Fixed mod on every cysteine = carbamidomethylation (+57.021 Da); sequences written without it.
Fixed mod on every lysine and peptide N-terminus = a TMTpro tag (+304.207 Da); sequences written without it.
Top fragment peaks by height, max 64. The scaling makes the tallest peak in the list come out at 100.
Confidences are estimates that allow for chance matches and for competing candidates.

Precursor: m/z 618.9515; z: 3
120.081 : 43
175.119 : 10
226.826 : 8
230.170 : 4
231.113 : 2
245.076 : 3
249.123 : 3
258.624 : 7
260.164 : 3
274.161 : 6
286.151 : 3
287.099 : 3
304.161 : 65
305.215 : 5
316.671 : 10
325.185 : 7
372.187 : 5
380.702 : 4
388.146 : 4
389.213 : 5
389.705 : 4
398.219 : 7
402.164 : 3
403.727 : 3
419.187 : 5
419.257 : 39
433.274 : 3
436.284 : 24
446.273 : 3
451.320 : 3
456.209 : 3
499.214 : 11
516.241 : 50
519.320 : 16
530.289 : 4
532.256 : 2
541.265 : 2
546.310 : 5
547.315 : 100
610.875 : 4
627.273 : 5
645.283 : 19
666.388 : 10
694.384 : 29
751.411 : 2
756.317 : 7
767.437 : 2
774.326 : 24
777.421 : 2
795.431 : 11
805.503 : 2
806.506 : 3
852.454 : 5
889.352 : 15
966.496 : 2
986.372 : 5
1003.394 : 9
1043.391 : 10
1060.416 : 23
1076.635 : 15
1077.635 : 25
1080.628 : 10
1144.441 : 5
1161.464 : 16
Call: NQFTGNDEEPDER - confident
Formula: C70[13C]7H116N20[15N]2O31; Calculated mass: 1853.8352 Da; Precursor mass error: -1.4 ppm; Matched intensity: 77%; Protein's organism: Bdellovibrio bacteriovorus; Observed mass: 1853.833 Da; Residues the ladder does not order: none
Ion assignments:
- y1, 175.119
- y2, 304.161
- y3, 419.187
- y4, 516.241
- y4^2+, 258.624
- y5, 645.283
- y6, 774.326
- y7, 889.352
- y8, 1003.394
- y9, 1060.416
- y10, 1161.464
- b1, 419.257
- b2, 547.315
- b3, 694.384
- b4, 795.431
- b5, 852.454
- b6, 966.496
- y2-18, 286.151
- y3-17, 402.164
- y4-17, 499.214
- y5-18, 627.273
- y6-18, 756.317
- y8-17, 986.372
- y9-17, 1043.391
- y10-17, 1144.441
- b2-17, 530.289
- b4-18, 777.421
- a2, 519.320
- a3, 666.388
- a4, 767.437
- internal FT-18, 231.113
- internal DE, 245.076
- internal FT, 249.123
- internal GND, 287.099
- internal TGND, 388.146
- imm F, 120.081
- intact tag, 305.215

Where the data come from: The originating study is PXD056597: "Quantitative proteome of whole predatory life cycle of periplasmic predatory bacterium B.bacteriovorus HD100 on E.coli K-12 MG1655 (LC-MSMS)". Sampled organism(s): Bdellovibrio bacteriovorus HD100. Experimental condition: strain: HD100 and K-12 MG1655; material: cell pellet; genotype: wild type; medium: Ca/HEPES buffer. Digestion: trypsin. The measurements were made on Orbitrap Fusion Lumos.